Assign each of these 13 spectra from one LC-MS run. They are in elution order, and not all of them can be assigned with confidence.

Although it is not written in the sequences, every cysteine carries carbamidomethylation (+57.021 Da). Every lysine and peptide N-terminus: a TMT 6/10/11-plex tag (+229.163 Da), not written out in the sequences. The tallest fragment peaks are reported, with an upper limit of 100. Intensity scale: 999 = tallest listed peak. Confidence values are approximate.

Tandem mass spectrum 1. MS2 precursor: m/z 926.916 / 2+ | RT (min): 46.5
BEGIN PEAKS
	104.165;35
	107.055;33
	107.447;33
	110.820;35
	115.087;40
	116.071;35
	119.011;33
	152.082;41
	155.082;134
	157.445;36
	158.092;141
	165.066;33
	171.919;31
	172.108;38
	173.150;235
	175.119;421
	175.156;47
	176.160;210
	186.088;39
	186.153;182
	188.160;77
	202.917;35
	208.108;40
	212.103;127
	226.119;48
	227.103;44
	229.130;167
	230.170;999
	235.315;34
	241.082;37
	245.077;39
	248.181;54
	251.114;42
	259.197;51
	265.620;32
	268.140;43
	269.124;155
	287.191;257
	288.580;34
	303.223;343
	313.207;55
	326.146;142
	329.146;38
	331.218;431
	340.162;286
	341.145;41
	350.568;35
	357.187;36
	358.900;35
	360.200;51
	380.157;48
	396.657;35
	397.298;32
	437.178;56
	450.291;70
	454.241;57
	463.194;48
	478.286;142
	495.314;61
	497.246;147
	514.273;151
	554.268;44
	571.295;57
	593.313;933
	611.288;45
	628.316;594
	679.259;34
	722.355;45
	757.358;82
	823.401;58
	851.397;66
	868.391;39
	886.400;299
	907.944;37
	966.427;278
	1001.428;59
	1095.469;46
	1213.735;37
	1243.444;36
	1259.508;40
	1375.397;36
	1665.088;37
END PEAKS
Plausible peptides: no peptide assigned

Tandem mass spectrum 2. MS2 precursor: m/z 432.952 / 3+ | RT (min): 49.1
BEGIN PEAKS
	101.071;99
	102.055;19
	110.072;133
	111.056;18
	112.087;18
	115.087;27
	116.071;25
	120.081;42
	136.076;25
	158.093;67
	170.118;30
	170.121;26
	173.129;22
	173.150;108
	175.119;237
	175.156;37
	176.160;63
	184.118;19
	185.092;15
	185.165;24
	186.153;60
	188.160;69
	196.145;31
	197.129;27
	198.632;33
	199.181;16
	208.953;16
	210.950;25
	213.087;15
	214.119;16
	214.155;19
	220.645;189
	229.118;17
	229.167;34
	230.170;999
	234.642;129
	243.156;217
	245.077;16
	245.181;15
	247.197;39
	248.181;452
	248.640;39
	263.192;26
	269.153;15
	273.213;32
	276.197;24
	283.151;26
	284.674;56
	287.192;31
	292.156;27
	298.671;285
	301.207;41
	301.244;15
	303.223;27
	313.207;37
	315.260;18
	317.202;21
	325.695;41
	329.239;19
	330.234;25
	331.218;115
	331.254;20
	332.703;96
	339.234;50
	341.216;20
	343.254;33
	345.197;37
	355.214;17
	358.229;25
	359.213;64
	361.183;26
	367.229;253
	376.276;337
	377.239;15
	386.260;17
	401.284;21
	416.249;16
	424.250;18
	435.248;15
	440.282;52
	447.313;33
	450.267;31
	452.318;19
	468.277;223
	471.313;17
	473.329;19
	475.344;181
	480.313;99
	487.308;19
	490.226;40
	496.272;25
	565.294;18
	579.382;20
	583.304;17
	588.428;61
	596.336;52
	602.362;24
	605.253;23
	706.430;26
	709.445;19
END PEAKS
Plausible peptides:
1) THQLIVK - favoured
Marked peaks: 101.071 (Q immonium) | 110.072 (H immonium) | 230.170 (whole tag) | 234.642 (b2++) | 298.671 (b3++) | 303.223 (a1) | 331.218 (b1) | 355.214 (b4++) | 376.276 (y1) | 440.282 (a2) | 450.267 (b2-H2O) | 468.277 (b2) | 475.344 (y2) | 588.428 (y3) | 596.336 (b3)

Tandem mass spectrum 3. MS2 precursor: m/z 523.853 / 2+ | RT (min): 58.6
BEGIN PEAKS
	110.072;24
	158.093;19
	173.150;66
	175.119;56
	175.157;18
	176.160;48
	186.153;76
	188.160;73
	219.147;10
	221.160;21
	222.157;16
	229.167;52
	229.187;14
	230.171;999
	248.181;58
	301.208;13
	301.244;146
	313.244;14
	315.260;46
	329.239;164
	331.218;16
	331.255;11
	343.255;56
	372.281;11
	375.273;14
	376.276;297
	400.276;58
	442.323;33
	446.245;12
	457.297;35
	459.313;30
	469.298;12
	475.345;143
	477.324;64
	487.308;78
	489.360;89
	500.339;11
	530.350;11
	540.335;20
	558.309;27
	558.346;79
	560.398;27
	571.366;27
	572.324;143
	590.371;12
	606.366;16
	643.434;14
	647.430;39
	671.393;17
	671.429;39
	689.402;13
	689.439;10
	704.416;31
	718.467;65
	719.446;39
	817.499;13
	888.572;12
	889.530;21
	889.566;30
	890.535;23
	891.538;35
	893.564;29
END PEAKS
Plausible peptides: unassigned

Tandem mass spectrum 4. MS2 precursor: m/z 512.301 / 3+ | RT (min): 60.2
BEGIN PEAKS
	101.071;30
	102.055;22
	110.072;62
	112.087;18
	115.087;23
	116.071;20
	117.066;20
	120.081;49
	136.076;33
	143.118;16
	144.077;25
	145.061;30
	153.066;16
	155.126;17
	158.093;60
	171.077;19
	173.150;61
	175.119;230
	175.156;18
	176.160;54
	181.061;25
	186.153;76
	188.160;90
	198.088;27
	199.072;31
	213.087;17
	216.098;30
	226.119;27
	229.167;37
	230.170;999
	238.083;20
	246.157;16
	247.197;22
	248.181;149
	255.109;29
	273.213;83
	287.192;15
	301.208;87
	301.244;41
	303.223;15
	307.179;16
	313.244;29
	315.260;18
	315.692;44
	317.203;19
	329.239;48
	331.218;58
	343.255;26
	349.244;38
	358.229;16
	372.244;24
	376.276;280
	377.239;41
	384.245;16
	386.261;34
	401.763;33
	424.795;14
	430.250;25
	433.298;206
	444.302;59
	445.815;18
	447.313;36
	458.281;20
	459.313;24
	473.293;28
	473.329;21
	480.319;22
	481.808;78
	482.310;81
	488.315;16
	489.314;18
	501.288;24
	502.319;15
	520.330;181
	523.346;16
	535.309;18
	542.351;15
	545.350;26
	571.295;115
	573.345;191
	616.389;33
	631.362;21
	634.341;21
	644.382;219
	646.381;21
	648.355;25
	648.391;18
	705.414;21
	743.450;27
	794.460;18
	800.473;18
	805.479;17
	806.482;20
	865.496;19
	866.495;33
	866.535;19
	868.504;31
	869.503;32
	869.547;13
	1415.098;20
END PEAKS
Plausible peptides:
1) TIEAVGSQSGK - secure
Explained intensity: 46%
Backbone bonds with an ion: 10 of 10
From protein: Peptidyl-prolyl cis-trans isomerase (CYP6, R1CNJ7)
Taxon: Emiliania huxleyi
Marked peaks: 101.071 (Q immonium) | 102.055 (E immonium) | 230.170 (whole tag) | 303.223 (a1) | 315.692 (y4-H2O++) | 331.218 (b1) | 376.276 (y1) | 433.298 (y2) | 444.302 (b2) | 502.319 (y3-H2O) | 520.330 (y3) | 545.350 (a3) | 573.345 (b3) | 616.389 (a4) | 631.362 (y4-NH3) | 644.382 (b4) | 648.391 (y4) | 743.450 (b5) | 800.473 (b6)

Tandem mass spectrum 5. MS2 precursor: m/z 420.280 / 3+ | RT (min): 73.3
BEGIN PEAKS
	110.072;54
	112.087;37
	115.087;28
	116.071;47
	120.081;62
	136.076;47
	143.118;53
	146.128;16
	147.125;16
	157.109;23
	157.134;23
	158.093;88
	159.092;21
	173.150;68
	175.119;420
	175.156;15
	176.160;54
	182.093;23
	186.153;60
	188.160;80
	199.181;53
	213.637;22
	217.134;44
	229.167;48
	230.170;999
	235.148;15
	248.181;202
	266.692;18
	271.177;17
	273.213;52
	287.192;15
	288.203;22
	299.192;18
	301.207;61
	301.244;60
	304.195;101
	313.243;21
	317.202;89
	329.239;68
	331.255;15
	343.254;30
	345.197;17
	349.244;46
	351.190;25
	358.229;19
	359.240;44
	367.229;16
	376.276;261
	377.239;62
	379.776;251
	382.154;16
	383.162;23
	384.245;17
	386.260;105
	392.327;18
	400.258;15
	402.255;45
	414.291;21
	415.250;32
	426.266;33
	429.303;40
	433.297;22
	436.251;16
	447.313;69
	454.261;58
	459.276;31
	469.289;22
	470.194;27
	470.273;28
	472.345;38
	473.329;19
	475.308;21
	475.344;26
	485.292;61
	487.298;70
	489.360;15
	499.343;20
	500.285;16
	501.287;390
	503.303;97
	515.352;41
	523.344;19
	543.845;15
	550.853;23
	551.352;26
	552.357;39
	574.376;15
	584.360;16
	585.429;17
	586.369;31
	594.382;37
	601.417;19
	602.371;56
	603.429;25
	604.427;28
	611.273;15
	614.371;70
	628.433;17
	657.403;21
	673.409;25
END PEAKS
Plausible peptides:
1) VGDIIKR - probable
Explained intensity: 44%
Backbone bonds with an ion: 6 of 6
From protein: ABC transporter domain-containing protein (EMIHUDRAFT_121228, R1CWC4)
Taxon: Emiliania huxleyi
Marked peaks: 112.087 (R-NH3 immonium) | 157.109 (y1-H2O) | 158.093 (y1-NH3) | 175.119 (y1) | 230.170 (whole tag) | 266.692 (y2++) | 301.244 (a1) | 329.239 (b1) | 379.776 (y4++) | 386.260 (b2) | 501.287 (b3) | 515.352 (y2-NH3) | 614.371 (b4) | 628.433 (y3-NH3)

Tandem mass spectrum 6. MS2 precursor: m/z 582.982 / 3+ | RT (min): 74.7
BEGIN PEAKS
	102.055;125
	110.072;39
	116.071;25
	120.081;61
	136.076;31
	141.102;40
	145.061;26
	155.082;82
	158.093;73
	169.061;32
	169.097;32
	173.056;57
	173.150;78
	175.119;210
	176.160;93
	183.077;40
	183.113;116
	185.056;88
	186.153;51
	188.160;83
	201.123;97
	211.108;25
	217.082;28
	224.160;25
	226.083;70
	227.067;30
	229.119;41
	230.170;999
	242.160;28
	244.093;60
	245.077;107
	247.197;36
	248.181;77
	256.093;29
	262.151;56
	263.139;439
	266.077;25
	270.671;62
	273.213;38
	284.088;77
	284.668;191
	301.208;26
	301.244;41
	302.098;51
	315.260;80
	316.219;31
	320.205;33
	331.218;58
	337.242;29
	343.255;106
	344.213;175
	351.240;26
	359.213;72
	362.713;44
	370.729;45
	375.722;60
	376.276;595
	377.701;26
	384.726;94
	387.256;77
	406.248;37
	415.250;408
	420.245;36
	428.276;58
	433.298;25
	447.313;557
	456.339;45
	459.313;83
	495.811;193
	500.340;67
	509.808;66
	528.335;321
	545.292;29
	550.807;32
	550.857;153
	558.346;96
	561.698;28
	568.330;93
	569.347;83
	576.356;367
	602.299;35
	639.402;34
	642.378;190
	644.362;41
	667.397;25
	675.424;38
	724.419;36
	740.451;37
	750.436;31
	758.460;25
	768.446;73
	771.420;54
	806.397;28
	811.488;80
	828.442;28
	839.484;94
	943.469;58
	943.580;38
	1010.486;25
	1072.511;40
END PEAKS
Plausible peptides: not identified

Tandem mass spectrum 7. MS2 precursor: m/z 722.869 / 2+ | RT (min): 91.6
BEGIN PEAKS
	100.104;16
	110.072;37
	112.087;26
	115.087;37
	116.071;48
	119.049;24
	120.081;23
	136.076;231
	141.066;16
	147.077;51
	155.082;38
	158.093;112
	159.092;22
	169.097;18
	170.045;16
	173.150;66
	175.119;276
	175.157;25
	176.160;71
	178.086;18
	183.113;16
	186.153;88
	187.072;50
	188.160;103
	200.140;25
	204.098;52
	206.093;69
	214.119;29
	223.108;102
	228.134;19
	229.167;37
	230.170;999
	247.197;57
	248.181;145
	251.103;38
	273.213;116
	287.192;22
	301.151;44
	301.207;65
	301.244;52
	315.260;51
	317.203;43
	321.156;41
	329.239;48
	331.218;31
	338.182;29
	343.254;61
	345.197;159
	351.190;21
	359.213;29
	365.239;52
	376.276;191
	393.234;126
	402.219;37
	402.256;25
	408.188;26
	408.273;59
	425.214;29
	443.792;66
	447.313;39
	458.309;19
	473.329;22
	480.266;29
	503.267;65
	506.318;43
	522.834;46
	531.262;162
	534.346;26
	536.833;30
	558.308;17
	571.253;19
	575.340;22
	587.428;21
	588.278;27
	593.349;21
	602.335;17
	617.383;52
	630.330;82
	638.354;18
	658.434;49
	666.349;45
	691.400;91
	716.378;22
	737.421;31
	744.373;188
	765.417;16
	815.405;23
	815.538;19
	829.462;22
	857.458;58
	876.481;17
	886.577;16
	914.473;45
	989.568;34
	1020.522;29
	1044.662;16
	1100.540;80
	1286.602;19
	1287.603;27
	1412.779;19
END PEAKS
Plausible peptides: unidentified

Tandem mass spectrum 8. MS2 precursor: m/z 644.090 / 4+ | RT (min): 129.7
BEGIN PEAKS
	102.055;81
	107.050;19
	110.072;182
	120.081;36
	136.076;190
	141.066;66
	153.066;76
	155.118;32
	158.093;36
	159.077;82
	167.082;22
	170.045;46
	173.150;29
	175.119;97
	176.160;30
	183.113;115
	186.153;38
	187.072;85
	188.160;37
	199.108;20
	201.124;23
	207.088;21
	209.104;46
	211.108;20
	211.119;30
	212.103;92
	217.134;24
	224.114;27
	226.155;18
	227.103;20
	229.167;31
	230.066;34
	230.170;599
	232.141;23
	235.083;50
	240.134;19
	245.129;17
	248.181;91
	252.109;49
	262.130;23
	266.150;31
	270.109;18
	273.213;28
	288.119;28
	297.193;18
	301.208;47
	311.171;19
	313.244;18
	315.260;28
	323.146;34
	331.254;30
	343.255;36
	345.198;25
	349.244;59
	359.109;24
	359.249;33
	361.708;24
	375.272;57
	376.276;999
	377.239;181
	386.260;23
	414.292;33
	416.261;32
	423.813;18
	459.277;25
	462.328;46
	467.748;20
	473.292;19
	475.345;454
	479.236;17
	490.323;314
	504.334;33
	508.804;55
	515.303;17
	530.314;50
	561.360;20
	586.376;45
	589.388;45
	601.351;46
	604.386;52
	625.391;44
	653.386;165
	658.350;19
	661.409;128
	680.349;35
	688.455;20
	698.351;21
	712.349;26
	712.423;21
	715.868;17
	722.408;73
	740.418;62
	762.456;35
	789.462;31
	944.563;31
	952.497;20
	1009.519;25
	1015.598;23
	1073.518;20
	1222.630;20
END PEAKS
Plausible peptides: no confident match

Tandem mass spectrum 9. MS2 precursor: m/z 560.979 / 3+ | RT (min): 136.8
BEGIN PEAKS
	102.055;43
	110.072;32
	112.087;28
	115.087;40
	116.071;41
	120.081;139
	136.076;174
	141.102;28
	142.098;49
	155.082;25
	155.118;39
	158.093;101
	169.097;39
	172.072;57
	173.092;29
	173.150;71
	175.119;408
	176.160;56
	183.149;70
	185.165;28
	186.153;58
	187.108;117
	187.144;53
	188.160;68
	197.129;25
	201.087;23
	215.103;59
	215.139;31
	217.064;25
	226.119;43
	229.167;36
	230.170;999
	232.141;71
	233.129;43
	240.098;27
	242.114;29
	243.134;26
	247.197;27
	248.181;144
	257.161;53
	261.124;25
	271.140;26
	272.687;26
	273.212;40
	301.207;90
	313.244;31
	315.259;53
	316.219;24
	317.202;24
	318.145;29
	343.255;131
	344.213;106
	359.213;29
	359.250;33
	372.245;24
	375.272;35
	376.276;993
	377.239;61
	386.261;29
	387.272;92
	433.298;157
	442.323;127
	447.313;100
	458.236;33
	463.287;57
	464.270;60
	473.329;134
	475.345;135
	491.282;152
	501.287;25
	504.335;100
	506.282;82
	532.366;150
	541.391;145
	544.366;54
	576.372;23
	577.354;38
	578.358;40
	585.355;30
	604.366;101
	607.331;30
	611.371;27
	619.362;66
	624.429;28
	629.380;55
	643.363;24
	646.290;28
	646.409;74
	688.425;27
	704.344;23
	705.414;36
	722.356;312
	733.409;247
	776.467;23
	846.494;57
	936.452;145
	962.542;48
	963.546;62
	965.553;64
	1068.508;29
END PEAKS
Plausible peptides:
1) FETDVDVNGVK - secure
Explained intensity: 39%
Backbone bonds with an ion: 9 of 10
From protein: Eukaryotic translation initiation factor 3 subunit G (EMIHUDRAFT_442993, R1CZF6)
Taxon: Emiliania huxleyi
Marked peaks: 102.055 (E immonium) | 120.081 (F immonium) | 230.170 (whole tag) | 271.140 (internal-VNG) | 359.250 (y1-NH3) | 376.276 (y1) | 377.239 (b1) | 475.345 (y2) | 506.282 (b2) | 532.366 (y3) | 607.331 (b3) | 629.380 (y4-NH3) | 646.409 (y4) | 704.344 (b4-H2O) | 722.356 (b4) | 936.452 (b6)
Further peaks fit a co-eluting peptide: NFIEIVR (2+), giving 175.119 (y1) | 387.272 (y3) | 491.282 (b2) | 604.366 (b3) | 733.409 (b4) | 776.467 (y6) | 846.494 (b5)

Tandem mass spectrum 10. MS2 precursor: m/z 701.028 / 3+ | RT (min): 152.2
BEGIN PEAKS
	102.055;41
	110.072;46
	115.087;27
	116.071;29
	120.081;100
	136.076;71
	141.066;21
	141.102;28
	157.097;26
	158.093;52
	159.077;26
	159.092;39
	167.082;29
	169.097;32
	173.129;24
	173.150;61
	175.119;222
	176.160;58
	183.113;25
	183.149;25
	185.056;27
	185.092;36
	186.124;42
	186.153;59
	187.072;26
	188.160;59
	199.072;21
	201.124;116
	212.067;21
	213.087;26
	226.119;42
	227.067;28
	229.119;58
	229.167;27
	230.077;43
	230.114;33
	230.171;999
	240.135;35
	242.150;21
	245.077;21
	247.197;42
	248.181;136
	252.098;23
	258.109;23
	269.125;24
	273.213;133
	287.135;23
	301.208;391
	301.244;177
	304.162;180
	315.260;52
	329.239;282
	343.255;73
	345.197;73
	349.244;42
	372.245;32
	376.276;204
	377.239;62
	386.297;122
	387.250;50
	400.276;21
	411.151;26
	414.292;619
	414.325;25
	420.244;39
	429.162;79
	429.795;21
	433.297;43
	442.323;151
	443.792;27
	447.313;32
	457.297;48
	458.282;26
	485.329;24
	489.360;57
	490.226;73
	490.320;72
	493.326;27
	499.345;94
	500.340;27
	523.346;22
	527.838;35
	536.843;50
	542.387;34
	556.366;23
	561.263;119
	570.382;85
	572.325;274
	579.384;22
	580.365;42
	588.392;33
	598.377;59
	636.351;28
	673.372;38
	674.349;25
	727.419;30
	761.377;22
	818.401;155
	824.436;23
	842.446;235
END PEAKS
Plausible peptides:
1) AIPSEDIDNVGSIAGEER - secure
Explained intensity: 49%
Backbone bonds with an ion: 12 of 17
Marked peaks: 102.055 (E immonium) | 158.093 (y1-NH3) | 175.119 (y1) | 230.171 (whole tag) | 242.150 (internal-IAG) | 258.109 (internal-AGE) | 273.213 (a1) | 287.135 (y2-NH3) | 301.208 (b1) | 304.162 (y2) | 386.297 (a2) | 414.292 (b2) | 429.162 (internal-PSED) | 490.226 (y4) | 561.263 (y5) | 570.382 (a4) | 580.365 (b4-H2O) | 598.377 (b4) | 674.349 (y6) | 727.419 (b5) | 761.377 (y7) | 818.401 (y8) | 824.436 (b6-H2O) | 842.446 (b6)

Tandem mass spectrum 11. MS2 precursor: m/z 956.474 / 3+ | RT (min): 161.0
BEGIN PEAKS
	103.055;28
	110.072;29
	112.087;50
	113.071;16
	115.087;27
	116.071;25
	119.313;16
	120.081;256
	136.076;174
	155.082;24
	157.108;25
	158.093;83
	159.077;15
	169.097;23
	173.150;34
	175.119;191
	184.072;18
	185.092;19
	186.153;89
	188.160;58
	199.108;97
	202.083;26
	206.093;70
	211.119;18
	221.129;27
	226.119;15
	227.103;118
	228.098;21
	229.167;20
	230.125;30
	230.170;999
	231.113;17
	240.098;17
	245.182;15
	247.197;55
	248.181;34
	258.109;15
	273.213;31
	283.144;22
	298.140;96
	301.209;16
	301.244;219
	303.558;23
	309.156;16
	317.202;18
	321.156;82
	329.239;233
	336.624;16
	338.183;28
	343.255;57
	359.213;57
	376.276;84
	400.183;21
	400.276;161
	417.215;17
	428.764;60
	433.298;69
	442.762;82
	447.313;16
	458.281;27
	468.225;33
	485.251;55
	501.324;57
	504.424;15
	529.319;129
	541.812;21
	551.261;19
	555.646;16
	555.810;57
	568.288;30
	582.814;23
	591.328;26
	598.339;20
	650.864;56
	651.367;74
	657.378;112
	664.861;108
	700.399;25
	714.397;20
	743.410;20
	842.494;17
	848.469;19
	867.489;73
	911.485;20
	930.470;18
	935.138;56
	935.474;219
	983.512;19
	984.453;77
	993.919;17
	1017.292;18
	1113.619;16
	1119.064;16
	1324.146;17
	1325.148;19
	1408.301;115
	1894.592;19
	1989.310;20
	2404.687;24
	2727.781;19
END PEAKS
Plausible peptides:
1) VAEQARPEAFVGSTFGSNSAM(ox)FYR - secure
Explained intensity: 59%
Backbone bonds with an ion: 12 of 23
From protein: Carbamoyl-phosphate synthase (EMIHUDRAFT_422007, R1DYI5)
Taxon: Emiliania huxleyi
Marked peaks: 112.087 (R-NH3 immonium) | 120.081 (F immonium) | 136.076 (Y immonium) | 157.108 (y1-H2O) | 158.093 (y1-NH3) | 175.119 (y1) | 230.170 (whole tag) | 298.140 (internal-PEA) | 301.244 (a1) | 321.156 (y2-NH3) | 329.239 (b1) | 338.183 (y2) | 400.183 (internal-AEQA) | 400.276 (b2) | 442.762 (b6++) | 468.225 (y3-NH3) | 485.251 (y3) | 501.324 (a3) | 529.319 (b3) | 555.810 (b8++) | 568.288 (y4-CH4SO) | 582.814 (b9-NH3++) | 591.328 (b9++) | 657.378 (b4) | 664.861 (b10++) | 714.397 (b11++) | 867.489 (b6-NH3) | 935.138 (precursor-CH4SO+++) | 984.453 (y9-CH4SO)

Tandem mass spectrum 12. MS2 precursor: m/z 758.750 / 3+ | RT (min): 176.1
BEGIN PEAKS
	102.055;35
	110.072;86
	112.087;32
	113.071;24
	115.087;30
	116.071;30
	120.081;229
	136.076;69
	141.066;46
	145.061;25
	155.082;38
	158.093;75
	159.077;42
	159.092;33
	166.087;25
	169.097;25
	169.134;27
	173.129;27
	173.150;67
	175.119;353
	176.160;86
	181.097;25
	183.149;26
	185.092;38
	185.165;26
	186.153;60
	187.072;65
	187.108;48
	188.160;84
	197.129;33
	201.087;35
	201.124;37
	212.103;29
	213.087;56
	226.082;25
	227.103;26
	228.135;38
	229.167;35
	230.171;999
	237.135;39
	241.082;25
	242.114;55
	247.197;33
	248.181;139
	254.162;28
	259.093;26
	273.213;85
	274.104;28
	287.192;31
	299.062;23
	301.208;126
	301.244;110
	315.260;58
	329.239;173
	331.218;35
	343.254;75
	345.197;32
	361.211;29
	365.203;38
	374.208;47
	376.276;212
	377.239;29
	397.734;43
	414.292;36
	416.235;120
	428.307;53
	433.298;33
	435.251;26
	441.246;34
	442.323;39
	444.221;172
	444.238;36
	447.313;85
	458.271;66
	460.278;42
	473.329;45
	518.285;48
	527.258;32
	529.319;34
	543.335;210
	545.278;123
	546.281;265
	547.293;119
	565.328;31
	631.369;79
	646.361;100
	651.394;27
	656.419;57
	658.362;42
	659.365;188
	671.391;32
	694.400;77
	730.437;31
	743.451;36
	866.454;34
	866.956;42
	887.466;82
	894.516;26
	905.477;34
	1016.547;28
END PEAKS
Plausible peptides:
1) VVDLSSGEEAFSLPRPSVR - probable
Explained intensity: 38%
Backbone bonds with an ion: 9 of 18
Marked peaks: 102.055 (E immonium) | 112.087 (R-NH3 immonium) | 120.081 (F immonium) | 158.093 (y1-NH3) | 175.119 (y1) | 230.171 (whole tag) | 274.104 (internal-SGE) | 301.244 (a1) | 329.239 (b1) | 428.307 (b2) | 441.246 (y4-NH3) | 458.271 (y4) | 543.335 (b3) | 565.328 (y10++) | 656.419 (b4) | 694.400 (y6-NH3) | 743.451 (b5) | 866.454 (y16++) | 866.956 (y16++ 13C) | 894.516 (y8-NH3) | 1016.547 (b8)
Further peaks fit a co-eluting peptide: TTDVTGTIVQFTGDDGSAAEM(ox)VM(ox)PGDR (4+), giving 444.221 (y4) | 547.293 (b3) | 646.361 (b4) | 905.477 (b7)

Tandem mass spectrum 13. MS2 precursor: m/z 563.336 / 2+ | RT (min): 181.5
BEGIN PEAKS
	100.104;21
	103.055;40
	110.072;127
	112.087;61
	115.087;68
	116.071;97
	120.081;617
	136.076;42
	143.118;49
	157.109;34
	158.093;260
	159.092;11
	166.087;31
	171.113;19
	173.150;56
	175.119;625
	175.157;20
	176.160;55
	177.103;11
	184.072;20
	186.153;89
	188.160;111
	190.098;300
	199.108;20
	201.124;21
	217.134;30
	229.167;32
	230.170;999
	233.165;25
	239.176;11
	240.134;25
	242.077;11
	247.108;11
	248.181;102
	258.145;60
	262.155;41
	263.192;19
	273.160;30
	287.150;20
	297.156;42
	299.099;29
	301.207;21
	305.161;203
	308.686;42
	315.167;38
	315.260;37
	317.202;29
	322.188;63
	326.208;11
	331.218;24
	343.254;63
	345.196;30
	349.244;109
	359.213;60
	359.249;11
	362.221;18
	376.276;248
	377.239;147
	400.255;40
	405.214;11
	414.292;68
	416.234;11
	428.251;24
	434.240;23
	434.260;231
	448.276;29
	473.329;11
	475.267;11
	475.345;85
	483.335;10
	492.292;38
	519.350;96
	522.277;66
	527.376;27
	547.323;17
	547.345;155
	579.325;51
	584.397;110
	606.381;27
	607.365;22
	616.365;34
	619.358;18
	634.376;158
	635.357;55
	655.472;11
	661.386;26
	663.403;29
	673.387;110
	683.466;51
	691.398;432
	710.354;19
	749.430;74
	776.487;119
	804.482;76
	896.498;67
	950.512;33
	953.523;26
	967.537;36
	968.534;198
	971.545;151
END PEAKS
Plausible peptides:
1) FGLSGIFR - probable
Explained intensity: 60%
Backbone bonds with an ion: 7 of 7
From protein: Mitochondrial carrier protein (EMIHUDRAFT_434249, R1FFV2)
Taxon: Emiliania huxleyi
Marked peaks: 112.087 (R-NH3 immonium) | 120.081 (F immonium) | 143.118 (internal-GL-CO) | 157.109 (y1-H2O) | 158.093 (y1-NH3) | 171.113 (internal-GL) | 175.119 (y1) | 201.124 (internal-LS) | 230.170 (whole tag) | 240.134 (internal-GLS-H2O) | 258.145 (internal-GLS) | 305.161 (y2-NH3) | 315.167 (internal-GLSG) | 322.188 (y2) | 349.244 (a1) | 377.239 (b1) | 405.214 (internal-SGIF) | 434.260 (b2) | 475.267 (y4-NH3) | 492.292 (y4) | 519.350 (a3) | 547.345 (b3) | 579.325 (y5) | 606.381 (a4) | 616.365 (b4-H2O) | 634.376 (b4) | 663.403 (a5) | 673.387 (b5-H2O) | 691.398 (b5) | 749.430 (y7) | 776.487 (a6) | 804.482 (b6)

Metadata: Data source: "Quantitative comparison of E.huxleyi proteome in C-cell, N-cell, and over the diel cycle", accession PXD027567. This sample is of Emiliania huxleyi origin. Quantitative TMT proteomics of whole-cell Emiliania huxleyi proteome over a 24 hour light/dark cycle, and comparing calcifying C-cells with non-calcifying N-cells. The design samples time points across the diel cycle. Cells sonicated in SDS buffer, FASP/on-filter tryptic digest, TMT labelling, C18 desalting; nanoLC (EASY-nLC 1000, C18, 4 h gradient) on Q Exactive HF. The digestion used trypsin. Fragmentation by HCD; spectra measured on Q Exactive HF.